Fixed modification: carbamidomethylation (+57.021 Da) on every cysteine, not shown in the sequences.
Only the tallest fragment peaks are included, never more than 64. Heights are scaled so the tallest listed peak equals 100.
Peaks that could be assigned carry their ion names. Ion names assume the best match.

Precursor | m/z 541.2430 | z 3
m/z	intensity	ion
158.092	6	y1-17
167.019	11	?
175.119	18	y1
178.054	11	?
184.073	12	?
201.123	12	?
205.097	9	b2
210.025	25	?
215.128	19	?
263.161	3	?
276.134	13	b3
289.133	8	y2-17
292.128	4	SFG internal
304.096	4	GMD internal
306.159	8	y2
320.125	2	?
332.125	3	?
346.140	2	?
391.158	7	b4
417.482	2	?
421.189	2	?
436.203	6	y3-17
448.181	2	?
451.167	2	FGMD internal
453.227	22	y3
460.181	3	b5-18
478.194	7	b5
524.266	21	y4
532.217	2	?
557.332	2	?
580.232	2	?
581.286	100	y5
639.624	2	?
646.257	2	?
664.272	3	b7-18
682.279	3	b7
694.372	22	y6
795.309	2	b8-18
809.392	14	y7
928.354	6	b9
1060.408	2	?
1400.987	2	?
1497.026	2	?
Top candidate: FGADSFGMDLGAFMR (confident, 99%)
Calculated monoisotopic mass: 1620.7065 Da | Share of listed intensity explained: 70% | Bonds covered: 12 of 14 | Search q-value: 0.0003 | Observed mass: 1620.707 Da | Residues whose order the peaks leave open: F1-G2, F6-G7

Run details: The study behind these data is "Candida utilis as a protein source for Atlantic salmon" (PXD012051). This sample is of Salmo salar origin. Sample details: material: blood plasma. Protein cleavage by trypsin. For these measurements the instrument was Q Exactive.